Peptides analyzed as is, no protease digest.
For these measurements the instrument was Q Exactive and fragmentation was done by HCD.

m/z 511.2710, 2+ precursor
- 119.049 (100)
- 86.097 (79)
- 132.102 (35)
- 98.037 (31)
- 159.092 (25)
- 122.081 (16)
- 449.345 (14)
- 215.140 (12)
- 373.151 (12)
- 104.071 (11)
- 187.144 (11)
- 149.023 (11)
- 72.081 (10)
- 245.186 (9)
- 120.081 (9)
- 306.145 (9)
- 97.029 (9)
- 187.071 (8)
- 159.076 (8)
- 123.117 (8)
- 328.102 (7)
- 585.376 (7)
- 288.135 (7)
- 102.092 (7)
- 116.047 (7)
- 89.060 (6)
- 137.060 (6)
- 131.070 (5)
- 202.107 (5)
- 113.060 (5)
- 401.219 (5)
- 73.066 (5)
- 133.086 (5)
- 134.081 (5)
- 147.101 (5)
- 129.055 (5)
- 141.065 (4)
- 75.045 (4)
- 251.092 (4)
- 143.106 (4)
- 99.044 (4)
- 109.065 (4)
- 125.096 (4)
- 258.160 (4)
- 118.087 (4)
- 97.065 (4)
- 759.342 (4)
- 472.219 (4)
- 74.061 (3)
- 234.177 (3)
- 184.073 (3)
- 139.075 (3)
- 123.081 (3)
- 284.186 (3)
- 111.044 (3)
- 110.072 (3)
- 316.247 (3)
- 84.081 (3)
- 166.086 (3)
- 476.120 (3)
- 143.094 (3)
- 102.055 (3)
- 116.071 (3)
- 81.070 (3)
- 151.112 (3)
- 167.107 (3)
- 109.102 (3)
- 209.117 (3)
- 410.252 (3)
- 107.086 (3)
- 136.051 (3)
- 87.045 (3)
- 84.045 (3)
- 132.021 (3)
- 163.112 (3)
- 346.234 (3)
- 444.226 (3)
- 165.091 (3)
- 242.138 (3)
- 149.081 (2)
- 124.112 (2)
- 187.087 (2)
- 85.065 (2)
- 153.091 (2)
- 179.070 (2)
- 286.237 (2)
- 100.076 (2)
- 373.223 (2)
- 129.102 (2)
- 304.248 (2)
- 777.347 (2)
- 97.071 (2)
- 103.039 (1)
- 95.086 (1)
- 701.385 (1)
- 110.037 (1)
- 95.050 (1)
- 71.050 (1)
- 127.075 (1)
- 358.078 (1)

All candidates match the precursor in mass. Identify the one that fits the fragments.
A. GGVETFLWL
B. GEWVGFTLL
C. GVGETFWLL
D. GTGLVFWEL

B = GEWVGFTLL. b and y ions that find a matching peak: 1 for A, 6 for B, 3 for C and 2 for D.

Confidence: firm
Labelled peaks:
132.102 → y1+
245.186 → y2+
346.234 → y3+
187.071 → b2+
373.151 → b3+
472.219 → b4+
759.342 → b7-H2O+
159.076 → a2+
444.226 → a4+
288.135 → int. GFT-H2O
306.145 → int. GFT
72.081 → V immonium
74.061 → T immonium
84.045 → E-H2O immonium
86.097 → L/I immonium
102.055 → E immonium
120.081 → F immonium
159.092 → W immonium